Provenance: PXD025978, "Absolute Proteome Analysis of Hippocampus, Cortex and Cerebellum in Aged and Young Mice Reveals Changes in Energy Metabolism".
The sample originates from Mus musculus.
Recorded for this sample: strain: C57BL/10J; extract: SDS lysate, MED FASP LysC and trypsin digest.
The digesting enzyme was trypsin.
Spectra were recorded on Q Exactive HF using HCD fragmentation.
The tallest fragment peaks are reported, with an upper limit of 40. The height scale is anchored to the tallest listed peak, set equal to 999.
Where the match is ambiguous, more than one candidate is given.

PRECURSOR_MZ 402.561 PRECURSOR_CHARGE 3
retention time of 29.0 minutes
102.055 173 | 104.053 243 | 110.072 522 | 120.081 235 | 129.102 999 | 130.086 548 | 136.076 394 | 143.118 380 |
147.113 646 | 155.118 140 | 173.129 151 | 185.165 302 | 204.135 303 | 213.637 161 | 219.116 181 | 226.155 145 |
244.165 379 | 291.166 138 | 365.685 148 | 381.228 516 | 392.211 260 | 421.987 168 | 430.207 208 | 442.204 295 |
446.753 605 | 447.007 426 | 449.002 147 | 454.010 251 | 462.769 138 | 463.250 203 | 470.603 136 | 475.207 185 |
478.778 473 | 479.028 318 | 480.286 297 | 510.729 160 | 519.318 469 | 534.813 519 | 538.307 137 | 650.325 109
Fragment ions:
| m/z | ion |
|---|---|
| 147.113 | y1 +K |
| 204.135 | y2 +G |
| 291.166 | y3 +S |
| 392.211 | y4 +T |
| 463.250 | y5 +A |
| 480.286 | y9²⁺ |
| 129.102 | y1-H2O |
| 130.086 | y1-NH3 |
| 219.116 | a2 |
| 381.228 | precursor-CH4SO³⁺ |
| 104.053 | imm(M) |
Sequences that fit:
1) M(ox)VIRNIATSGK [almost certain, 99%]
Formula: C50H92N16O16S
Theoretical neutral mass: 1204.6598 Da
Share of listed intensity explained: 36%
Bond coverage: 6 of 10
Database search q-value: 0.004
Order not shown by the fragments: M1-V2, I3-I6